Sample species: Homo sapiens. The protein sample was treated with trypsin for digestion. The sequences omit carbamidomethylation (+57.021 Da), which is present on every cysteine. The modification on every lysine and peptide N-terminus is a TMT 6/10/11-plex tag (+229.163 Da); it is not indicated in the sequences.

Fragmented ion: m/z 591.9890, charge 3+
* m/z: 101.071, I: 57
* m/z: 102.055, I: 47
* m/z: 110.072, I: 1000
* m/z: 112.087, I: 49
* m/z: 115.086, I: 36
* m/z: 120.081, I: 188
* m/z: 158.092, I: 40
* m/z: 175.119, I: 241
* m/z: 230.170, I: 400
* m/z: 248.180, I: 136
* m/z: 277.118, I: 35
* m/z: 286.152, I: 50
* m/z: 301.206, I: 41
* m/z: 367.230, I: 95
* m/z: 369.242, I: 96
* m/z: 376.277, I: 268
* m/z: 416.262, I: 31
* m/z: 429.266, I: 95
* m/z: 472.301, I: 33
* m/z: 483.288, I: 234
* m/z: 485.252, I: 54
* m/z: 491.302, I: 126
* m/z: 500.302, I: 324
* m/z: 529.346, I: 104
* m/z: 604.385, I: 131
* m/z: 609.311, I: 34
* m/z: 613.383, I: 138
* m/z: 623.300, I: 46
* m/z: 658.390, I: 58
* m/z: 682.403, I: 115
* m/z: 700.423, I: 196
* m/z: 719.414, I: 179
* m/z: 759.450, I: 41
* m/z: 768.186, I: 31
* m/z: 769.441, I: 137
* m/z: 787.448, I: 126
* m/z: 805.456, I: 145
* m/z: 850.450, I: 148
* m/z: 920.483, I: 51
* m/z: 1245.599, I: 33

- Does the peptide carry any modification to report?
  No, none.

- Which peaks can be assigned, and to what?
  376.28 y1
491.30 y2
604.39 y3
719.41 y4
850.45 y5
301.21 b1
429.27 b3
500.30 b4
613.38 b5
700.42 b6
787.45 b7
485.25 y6-H2O²⁺
682.40 b6-H2O
769.44 b7-H2O
759.45 a7
110.07 imm. H
230.17 tag ion

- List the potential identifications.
  AGAAISSHMDIDK 99%

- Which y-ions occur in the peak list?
  y1, y2, y3, y4 and y5.

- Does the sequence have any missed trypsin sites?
  Missed cleavages: none.

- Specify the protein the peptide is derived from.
  Aldehyde dehydrogenase 1A1 (ALDH1A1, P00352), residues 229 to 241.